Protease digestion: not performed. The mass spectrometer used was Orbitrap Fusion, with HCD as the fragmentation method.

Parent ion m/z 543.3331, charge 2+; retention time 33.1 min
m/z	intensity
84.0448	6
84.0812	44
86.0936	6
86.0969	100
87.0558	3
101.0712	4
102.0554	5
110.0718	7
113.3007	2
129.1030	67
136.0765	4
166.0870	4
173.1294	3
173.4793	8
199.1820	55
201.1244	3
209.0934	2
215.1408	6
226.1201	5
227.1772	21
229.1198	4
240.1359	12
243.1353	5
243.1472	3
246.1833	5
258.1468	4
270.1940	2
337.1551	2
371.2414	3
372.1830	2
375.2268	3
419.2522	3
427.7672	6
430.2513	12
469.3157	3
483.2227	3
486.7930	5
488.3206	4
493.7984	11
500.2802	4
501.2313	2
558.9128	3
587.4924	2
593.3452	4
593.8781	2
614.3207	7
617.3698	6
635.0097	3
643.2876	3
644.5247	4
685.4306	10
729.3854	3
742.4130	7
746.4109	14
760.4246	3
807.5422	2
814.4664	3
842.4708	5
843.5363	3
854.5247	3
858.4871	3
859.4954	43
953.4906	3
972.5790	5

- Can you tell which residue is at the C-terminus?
  Valine, written V.

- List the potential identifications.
  IILEEKNKV
Confidence in the match: 0.99

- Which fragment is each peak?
  imm. E-H2O 84.0448, imm. K-NH3 84.0812, imm. L/I 86.0969, imm. N 87.0558, imm. E 102.0554, a2 199.1820, internal LE-CO 215.1408, b2 227.1772, internal EK-H2O 240.1359, internal LE 243.1353, internal KN 243.1472, y2 246.1833, internal EK 258.1468, internal KNK 371.2414, y7++ 430.2513, y8++ 486.7930, y4 488.3206, internal EEKN 501.2313, y5 617.3698, y6-NH3 729.3854, y6 746.4109, y7-NH3 842.4708, y7 859.4954, y8 972.5790

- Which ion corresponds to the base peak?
  m/z 86.0969 corresponds to imm. L/I, i.e. the immonium ion of leucine or isoleucine.

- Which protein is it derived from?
  UDP-N-acetylhexosamine pyrophosphorylase (UAP1, Q16222), residues 208 to 216.